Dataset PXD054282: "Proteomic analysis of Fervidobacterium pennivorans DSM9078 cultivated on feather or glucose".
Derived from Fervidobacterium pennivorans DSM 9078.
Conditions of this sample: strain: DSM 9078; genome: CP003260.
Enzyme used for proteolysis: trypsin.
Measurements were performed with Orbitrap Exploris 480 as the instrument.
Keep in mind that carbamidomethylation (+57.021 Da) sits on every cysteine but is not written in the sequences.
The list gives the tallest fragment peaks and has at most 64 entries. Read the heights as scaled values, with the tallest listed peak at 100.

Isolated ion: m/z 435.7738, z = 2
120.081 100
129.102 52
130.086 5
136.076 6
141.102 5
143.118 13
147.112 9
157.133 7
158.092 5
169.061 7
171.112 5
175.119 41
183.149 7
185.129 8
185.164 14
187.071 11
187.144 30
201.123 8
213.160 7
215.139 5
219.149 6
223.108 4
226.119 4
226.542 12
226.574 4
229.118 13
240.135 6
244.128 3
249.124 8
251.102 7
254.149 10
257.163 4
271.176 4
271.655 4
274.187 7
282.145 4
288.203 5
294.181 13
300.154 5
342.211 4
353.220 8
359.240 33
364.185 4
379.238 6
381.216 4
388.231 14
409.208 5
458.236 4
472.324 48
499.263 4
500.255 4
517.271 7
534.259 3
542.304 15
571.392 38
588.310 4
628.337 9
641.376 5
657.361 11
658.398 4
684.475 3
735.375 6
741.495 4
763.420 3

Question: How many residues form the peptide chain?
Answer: The peptide is 8 residues long.

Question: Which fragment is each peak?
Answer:
  158.092 y_1-17
  169.061 b_2-18
  175.119 y_1
  187.071 b_2
  271.176 y_2-17
  282.145 b_3-18
  288.203 y_2
  300.154 b_3
  342.211 y_3-17
  359.240 y_3
  381.216 b_4-18
  472.324 y_4
  571.392 y_5
  684.475 y_6
  741.495 y_7

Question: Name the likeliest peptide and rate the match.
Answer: EGIVIAIR
Confidence: confident, 99%
Alternatives: none in contention